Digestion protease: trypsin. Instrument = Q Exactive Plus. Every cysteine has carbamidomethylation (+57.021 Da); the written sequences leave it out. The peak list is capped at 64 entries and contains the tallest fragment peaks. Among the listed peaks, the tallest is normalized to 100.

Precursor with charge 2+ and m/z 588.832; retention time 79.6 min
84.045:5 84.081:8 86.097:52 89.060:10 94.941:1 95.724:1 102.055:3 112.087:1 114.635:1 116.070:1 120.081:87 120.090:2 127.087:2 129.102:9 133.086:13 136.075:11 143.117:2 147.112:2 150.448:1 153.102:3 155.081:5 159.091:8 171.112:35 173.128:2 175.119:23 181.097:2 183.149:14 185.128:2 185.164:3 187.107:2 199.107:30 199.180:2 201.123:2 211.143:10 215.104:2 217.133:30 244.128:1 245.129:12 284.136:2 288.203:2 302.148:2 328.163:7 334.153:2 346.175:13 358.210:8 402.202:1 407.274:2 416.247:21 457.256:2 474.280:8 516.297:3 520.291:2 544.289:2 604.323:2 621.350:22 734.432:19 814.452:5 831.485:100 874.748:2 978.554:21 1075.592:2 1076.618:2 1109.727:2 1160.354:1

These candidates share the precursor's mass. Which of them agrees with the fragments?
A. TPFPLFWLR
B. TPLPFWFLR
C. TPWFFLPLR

A. Compare the matched b and y ions: 10 for A, 6 for B and 5 for C.

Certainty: firm
Annotation:
y1+ +R: 175.119
y2+ +L: 288.203
y3+ +W: 474.280
y4+ +F: 621.350
y5+ +L: 734.432
y6+ +P: 831.485
y6++: 416.247
y7+ +F: 978.554
b2+ +TP: 199.107
b3+ +F: 346.175
y3-NH3+: 457.256
y4-NH3+: 604.323
y6-NH3+: 814.452
b2-H2O+: 181.097
b3-H2O+: 328.163
a2+: 171.112
int. PL-CO: 183.149
int. PL: 211.143
int. PF-CO: 217.133
int. PF: 245.129
int. FW: 334.153
int. FPL: 358.210
int. PLFW: 544.289
immonium L/I: 86.097
immonium R-NH3: 112.087
immonium F: 120.081
immonium W: 159.091